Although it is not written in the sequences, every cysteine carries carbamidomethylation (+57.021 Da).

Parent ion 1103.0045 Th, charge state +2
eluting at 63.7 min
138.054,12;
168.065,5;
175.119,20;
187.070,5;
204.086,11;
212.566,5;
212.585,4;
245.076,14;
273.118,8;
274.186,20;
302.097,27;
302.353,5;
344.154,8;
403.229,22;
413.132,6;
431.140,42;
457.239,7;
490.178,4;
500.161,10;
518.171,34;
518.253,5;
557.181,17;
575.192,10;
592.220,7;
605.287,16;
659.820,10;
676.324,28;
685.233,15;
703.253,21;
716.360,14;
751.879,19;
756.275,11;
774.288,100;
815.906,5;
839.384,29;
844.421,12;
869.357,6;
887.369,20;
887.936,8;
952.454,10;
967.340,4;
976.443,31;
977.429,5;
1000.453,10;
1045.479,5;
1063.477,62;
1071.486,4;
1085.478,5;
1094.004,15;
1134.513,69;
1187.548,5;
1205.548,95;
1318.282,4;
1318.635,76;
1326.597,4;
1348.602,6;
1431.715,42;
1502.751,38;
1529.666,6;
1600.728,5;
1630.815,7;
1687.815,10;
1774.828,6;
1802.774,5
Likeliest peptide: S(fo)ADESGQALLAASHYASDEVR
Estimated confidence: 55%
Competing matches: (fo)-SADESGQALLAASHYASDEVR - 30%
Positional isomers that this scan does not fully resolve.
Neutral mass: 2203.994 Da
Assigned peaks (top candidate): y1 175.119, b2 187.070, internal DE 245.076, internal SGQ 273.118, y2 274.186, b3 302.097, internal SGQA 344.154, y3 403.229, b4-H2O 413.132, b4 431.140, a5 490.178, b5-H2O 500.161, b5 518.171, y4 518.253, b6-H2O 557.181, b6 575.192, y5 605.287, y12++ 659.820, y6 676.324, b7-H2O 685.233, b7 703.253, y13++ 716.360, y14++ 751.879, b8-H2O 756.275, b8 774.288, y15++ 815.906, y7 839.384, y16++ 844.421, b9-H2O 869.357, b9 887.369, y17++ 887.936, y18++ 952.454, y8 976.443, b10 1000.453, y20++ 1045.479, y9 1063.477, b11 1071.486, p-H2O++ 1094.004, y10 1134.513, y11-H2O 1187.548, y11 1205.548, y12 1318.635, b14-H2O 1348.602, y13 1431.715, y14 1502.751, b15 1529.666, b16 1600.728, y15 1630.815, b18 1802.774

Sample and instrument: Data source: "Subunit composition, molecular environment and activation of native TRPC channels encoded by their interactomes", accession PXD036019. The study's record names Mus musculus and Rattus norvegicus. The sample: material: brain plasma membrane-enriched fraction; genotype: TRPC1 knockout; treatment: affinity purification with anti-TRPC1 antibodies (1A+1B); extract: solubilised in ComplexioLyte CL-91. For digestion, trypsin was used.